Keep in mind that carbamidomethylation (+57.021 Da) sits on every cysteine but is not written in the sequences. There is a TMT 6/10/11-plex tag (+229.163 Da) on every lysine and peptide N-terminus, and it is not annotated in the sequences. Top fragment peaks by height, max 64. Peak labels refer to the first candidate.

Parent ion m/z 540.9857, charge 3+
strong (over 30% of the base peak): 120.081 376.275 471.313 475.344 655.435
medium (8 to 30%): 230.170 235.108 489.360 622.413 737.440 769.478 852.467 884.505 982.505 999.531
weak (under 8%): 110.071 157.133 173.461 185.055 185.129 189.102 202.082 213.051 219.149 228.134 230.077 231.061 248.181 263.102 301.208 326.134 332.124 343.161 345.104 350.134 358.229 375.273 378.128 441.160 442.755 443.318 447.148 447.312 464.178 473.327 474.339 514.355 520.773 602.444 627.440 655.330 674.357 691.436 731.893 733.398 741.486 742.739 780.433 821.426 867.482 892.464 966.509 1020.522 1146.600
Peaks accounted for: 376.275 [y1 +K] | 475.344 [y2 +V] | 622.413 [y3 +F] | 737.440 [y4 +N(+0.98)] | 852.467 [y5 +D] | 966.509 [y6 +N] | 301.208 [b1 +A] | 358.229 [b2 +G] | 471.313 [b3 +I] | 655.435 [b5 +AL] | 769.478 [b6 +N] | 884.505 [b7 +D] | 999.531 [b8 +N(+0.98)] | 1146.600 [b9 +F] | 867.482 [b7-NH3] | 982.505 [b8-NH3] | 443.318 [a3] | 627.440 [a5] | 741.486 [a6] | 157.133 [int. IA-CO] | 185.129 [int. IA] | 202.082 [int. ND-CO] | 228.134 [int. LN] | 230.077 [int. ND] | 231.061 [int. DN(+0.98)] | 235.108 [int. N(+0.98)F-CO] | 263.102 [int. N(+0.98)F] | 343.161 [int. LND] | 345.104 [int. NDN(+0.98)] | 378.128 [int. DN(+0.98)F] | 120.081 [F immonium] | 230.170 [whole tag]
Interpretation: AGIALNDN(+0.98)FVK - 99%
Elemental formula: C68[13C]8H123N15[15N]2O21
Calculated mass: 1619.9289 Da
Precursor error: +4.0 ppm
Explained intensity: 82%
Cleavages seen: 9 of 10
Protein match: Glyceraldehyde-3-phosphate dehydrogenase, testis-specific (GAPDHS, O14556)
Protein positions: 371-381
Protein's organism: Homo sapiens
Measured neutral mass: 1619.935 Da
Stretches of unproven order: A4-L5

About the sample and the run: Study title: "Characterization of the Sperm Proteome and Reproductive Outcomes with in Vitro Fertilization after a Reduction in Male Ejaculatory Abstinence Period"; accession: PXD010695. Sample species: Homo sapiens. Sample conditions: material: sperm from semen; clinical group: normal. Cleaved with trypsin. Instrument: Orbitrap Fusion (fragmentation by HCD).